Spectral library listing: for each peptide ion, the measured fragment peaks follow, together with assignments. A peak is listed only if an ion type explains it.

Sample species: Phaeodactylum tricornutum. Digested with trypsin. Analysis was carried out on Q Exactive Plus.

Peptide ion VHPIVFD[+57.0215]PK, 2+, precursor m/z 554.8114
84.081  28 (immonium K-NH3) / 86.097  100 (immonium L/I) / 110.071  46 (immonium H) / 120.081  30 (immonium F) / 129.102  37 (y1-H2O) / 130.086  9 (y1-NH3) / 147.112  17 (y1) / 183.149  20 (int PI-CO)
209.139  29 (a2) / 211.143  20 (int PI) / 237.134  97 (b2) / 244.165  26 (y2) / 310.211  16 (int PIV) / 320.123  10 (int FD[+57.0215]) / 416.212  16 (y3) / 419.191  7 (int VFD[+57.0215])
496.270  8 (y8-H2O^2+) / 563.280  14 (y4) / 629.330  10 (int PIVFD[+57.0215]) / 662.349  15 (y5) / 775.436  6 (y6) / 872.484  51 (y7)
Reliability: fairly confident